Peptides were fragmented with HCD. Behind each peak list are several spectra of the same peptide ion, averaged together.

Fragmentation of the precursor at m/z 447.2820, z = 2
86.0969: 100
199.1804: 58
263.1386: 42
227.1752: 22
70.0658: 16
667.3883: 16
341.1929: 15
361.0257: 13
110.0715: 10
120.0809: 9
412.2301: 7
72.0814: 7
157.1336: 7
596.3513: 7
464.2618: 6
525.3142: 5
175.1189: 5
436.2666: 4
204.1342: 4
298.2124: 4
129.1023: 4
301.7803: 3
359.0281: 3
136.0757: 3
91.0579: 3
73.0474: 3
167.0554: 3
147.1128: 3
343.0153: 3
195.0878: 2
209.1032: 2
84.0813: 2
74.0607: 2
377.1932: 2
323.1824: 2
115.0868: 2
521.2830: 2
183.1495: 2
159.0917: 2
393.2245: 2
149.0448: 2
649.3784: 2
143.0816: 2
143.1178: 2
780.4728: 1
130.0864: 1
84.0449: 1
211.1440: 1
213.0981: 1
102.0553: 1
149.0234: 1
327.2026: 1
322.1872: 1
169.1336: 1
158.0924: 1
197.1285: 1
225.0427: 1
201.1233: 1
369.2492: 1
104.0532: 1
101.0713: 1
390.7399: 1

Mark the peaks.
y1 +K: 147.1128
y2 +G: 204.1342
y3 +H: 341.1929
y4 +A: 412.2301
y5 +L: 525.3142
y6 +A: 596.3513
y7 +A: 667.3883
y8 +L: 780.4728
y8^2: 390.7399
b2 +LL: 227.1752
b3 +A: 298.2124
b4 +A: 369.2492
y1-18: 129.1023
y1-17: 130.0864
y3-18: 323.1824
a2: 199.1804
int(AA-28): 115.0868
int(AA): 143.0816
int(HG): 195.0878
int(AH): 209.1032
int(LAH): 322.1872
int(AALA): 327.2026
int(ALAH): 393.2245
imm K-17: 84.0813
imm L/I: 86.0969
imm H: 110.0715

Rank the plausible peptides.
LLAALAHGK
Conf.: very high

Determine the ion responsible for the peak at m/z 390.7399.
The peak at m/z 390.7399 is y8^2: the last 8 residues (LAALAHGK), charge 2+.

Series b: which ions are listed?
b2, b3 and b4.

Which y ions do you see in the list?
y1, y2, y3, y4, y5, y6, y7 and y8.

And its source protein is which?
3-phosphoshikimate 1-carboxyvinyltransferase (aroA, P0A6D3), residues 30 to 38.